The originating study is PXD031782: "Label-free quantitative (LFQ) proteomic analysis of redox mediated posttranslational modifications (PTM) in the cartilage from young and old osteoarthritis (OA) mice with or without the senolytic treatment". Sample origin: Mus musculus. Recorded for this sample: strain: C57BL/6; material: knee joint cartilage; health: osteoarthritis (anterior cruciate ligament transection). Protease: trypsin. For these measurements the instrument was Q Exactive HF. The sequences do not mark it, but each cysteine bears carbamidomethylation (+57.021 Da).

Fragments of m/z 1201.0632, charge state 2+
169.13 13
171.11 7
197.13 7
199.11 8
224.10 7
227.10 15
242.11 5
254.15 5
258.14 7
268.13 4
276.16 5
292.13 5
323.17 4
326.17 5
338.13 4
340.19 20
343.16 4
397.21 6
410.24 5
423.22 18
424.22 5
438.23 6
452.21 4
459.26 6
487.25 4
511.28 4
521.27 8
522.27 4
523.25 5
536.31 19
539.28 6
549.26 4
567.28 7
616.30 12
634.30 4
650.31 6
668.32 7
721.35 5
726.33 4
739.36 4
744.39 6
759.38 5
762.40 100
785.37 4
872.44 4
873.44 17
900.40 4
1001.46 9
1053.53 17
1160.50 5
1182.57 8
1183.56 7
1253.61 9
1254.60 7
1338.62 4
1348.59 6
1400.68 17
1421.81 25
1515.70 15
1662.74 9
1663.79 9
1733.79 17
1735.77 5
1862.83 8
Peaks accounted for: y6 (762.40), int(PEL) (340.19), y4 (536.31), y3 (423.22), y8 (1053.53), y14 (1733.79), y11 (1400.68), y7-NH3 (873.44), y12 (1515.70), int(PE) (227.10), int(PV-CO) (169.13), int(PELFE) (616.30), y10 (1253.61), y13 (1662.74), b10 (1001.46), y15 (1862.83), y9 (1182.57), b6-H2O (521.27), b2 (199.11), a2 (171.11), int(PSGPVE) (567.28), a3 (258.14), int(PV) (197.13), int(PSG-H2O) (224.10), b7 (668.32), b7-H2O (650.31), y6-H2O (744.39), int(PSGPV) (438.23), b13 (1348.59), b6 (539.28), int(PVEA) (397.21), int(PVE) (326.17), int(GPV) (254.15), int(PSG) (242.11), int(YQ) (292.13), b8-H2O (721.35), y2 (276.16), int(PELF) (487.25), y7-H2O (872.44), a6 (511.28), b4 (343.16), b3-H2O (268.13), b8 (739.36)
First choice: TPSGPVEAFDFAEYQPELFEK
Match probability: 99%
Modified residues: none
Calculated mass: 2400.1162 Da
Intensity explained: 79%
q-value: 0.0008
Protein's organism: Mus musculus